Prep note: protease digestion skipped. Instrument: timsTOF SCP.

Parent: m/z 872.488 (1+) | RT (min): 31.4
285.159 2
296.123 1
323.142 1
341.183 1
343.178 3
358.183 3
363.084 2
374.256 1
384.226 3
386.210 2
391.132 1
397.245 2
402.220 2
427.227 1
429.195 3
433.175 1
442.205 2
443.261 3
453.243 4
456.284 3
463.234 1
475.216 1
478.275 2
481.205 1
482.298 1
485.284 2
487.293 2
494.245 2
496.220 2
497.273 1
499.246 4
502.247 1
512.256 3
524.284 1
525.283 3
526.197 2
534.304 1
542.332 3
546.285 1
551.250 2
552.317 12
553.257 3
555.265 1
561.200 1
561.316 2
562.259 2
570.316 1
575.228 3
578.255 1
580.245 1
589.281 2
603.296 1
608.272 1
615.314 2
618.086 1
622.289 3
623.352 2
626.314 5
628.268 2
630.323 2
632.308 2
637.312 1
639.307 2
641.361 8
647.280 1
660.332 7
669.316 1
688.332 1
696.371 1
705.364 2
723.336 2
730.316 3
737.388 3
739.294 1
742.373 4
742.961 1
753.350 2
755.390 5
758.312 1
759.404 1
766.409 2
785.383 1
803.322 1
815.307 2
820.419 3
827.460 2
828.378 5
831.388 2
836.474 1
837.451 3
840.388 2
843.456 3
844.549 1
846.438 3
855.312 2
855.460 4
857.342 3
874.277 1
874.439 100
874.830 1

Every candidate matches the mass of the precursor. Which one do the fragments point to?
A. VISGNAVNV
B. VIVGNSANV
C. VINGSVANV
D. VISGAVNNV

VINGSVANV, choice C. How many b and y ions match? 4 for A, 4 for B, 7 for C and 3 for D.

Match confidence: 0.99
Peak annotations:
- b6-H2O+, 552.317
- b7+, 641.361
- y7+, 660.332
- b8+, 755.390
- precursor-NH3+, 855.460
- b5-H2O+, 453.243
- b8-H2O+, 737.388
- b4+, 384.226
- a6+, 542.332
- b7-H2O+, 623.352
- y4+, 402.220
- y3-H2O+, 285.159
- b6+, 570.316
- y6+, 546.285